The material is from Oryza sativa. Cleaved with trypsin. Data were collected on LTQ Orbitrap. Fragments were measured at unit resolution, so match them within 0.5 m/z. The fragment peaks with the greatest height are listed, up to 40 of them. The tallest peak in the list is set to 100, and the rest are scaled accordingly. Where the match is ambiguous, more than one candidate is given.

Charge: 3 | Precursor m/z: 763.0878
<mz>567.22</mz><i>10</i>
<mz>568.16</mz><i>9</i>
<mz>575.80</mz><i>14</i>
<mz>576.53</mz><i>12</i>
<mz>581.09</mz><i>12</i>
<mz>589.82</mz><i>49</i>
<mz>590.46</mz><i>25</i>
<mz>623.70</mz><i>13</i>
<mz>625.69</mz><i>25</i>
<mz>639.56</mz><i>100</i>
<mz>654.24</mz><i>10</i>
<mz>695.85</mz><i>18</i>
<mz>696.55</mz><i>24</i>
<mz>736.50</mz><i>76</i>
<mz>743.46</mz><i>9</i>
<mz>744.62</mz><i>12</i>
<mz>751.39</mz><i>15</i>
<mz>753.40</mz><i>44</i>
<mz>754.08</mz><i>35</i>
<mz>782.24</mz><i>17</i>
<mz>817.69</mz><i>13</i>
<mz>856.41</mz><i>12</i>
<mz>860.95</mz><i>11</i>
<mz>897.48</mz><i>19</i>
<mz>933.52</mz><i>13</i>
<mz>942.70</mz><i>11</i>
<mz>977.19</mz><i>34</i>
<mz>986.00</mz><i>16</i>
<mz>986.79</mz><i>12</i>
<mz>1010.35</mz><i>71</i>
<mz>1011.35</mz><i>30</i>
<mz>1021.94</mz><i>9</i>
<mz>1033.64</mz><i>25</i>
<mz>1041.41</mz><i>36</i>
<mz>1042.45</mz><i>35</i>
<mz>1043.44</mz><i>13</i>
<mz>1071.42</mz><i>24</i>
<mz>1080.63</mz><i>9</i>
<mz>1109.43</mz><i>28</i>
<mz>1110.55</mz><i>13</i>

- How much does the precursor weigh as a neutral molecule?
  First m/z − 1.00728, then × 3: 2286.242 Da.

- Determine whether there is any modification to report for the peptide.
  No modifications to list.

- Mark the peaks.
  {"y5": 567.22, "y6 +S": 654.24, "y7 +Q": 782.24, "y9 +LD": 1010.35, "y10 +V": 1109.43, "y11²⁺ +H": 623.70, "b8": 856.41, "b10 +GQ": 1041.41, "b11²⁺ +H": 589.82, "b12²⁺ +V": 639.56, "b13²⁺ +L": 695.85, "b14²⁺ +D": 753.40, "b16²⁺ +QS": 860.95, "b17²⁺ +Y": 942.70, "b18²⁺ +S": 986.00, "b20²⁺ +LG": 1071.42, "b17-H2O²⁺": 933.52, "y9+i": 1011.35, "y10+i": 1110.55}

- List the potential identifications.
  ARFPALSLGQHVLDQSYSLGK - firm